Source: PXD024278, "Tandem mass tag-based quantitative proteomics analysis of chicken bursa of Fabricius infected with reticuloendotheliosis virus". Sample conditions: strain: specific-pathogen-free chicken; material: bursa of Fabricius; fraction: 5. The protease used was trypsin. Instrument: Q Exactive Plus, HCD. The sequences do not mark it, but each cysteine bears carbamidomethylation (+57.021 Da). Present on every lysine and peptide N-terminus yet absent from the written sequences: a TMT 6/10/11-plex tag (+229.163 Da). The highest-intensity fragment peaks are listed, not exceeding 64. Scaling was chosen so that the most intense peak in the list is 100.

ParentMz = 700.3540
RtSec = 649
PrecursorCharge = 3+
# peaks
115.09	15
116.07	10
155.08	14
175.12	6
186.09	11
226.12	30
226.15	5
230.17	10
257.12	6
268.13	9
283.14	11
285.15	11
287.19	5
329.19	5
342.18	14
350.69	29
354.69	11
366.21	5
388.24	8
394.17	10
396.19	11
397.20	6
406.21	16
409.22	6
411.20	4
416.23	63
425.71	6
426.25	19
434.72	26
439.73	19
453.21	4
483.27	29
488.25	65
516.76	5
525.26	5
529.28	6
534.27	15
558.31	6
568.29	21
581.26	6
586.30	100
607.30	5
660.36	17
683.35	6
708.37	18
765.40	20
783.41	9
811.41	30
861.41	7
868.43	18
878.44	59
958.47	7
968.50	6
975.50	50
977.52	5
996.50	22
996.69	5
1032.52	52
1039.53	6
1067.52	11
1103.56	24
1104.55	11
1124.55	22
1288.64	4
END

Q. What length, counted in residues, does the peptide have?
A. 20 residues.

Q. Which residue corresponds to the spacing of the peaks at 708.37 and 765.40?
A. The residue mass of glycine (G) is 57.02, which matches the gap of 57.03.

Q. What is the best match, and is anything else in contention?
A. GEP[Oxidation]GPQGQAGPP[Oxidation]GPQGPPGR
Assignment confidence: 0.90

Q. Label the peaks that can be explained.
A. 586.30: b4+, 488.25: y10++, 416.23: b2+, 878.44: y9+, 1032.52: y11+, 975.50: y10+, 226.12: PQ internal, 811.41: b6+, 483.27: y5+, 1103.56: y12+, 1124.55: b10+, 996.50: b8+, 568.29: b4-H2O+, 765.40: y8+, 426.25: y4+, 439.73: y9++, 868.43: b7+, 708.37: y7+, 534.27: PQGPPG internal, 155.08: GP internal, 283.14: GPQ internal, 396.19: P[Oxidation]GPQ internal, 186.09: QG internal, 354.69: y7++, 230.17: tag ion, 268.13: P[Oxidation]GP internal, 388.24: a2+, 861.41: y9-NH3+, 958.47: y10-NH3+, 558.31: a4+, 409.22: y4-NH3+, 175.12: y1+, 529.28: b3+, 257.12: GQA internal, 968.50: a8+, 683.35: b5+, 287.19: b1+, 329.19: y3+, 516.76: y11++, 1288.64: y14+, 411.20: PQGQ internal, 453.21: P[Oxidation]GPQG internal

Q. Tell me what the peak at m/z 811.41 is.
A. mz=811.41; ion=b6+; description=the first 6 residues (GEPGPQ), charge 1+

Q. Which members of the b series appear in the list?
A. b1, b2, b3, b4, b5, b6, b7, b8 and b10.

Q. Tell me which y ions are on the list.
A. y1, y3, y4, y5, y7, y8, y9, y10, y11, y12 and y14.